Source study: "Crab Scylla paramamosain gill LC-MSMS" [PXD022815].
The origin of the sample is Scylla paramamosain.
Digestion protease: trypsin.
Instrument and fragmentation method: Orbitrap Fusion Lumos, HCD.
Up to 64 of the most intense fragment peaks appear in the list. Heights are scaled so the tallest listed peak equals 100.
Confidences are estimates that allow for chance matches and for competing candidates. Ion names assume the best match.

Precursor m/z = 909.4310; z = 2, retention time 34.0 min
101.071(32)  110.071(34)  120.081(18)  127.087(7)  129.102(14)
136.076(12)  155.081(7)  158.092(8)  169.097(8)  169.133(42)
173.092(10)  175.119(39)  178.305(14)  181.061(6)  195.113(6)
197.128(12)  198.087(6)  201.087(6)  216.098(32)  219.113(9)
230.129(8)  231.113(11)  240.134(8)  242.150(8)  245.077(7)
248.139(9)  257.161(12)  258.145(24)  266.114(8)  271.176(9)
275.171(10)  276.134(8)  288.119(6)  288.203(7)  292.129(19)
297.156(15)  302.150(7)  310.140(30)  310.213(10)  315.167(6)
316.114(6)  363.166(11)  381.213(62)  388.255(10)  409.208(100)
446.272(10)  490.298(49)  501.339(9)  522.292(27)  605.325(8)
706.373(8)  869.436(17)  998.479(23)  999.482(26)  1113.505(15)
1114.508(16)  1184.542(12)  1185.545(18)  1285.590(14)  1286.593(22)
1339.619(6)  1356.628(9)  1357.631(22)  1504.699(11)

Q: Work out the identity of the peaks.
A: y1 +R 175.119, y2 +L 288.203, y4 +TT 490.298, y5 +D 605.325, y6 +T 706.373, y7 +Y 869.436, y8 +E 998.479, y9 +D 1113.505, y10 +A 1184.542, y11 +T 1285.590, y12 +A 1356.628, b3 +VSQ 315.167, y1-NH3 158.092, y2-NH3 271.176, b2-H2O 169.097, b3-H2O 297.156, TAD internal 288.119, ADE internal 316.114, SQF internal 363.166, immonium Q 101.071, immonium F 120.081, immonium Y 136.076, y8 isotope 999.482, y9 isotope 1114.508

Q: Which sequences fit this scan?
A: VSQFATADEYTDTTLR
Posterior probability: 99%

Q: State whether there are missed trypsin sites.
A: Zero.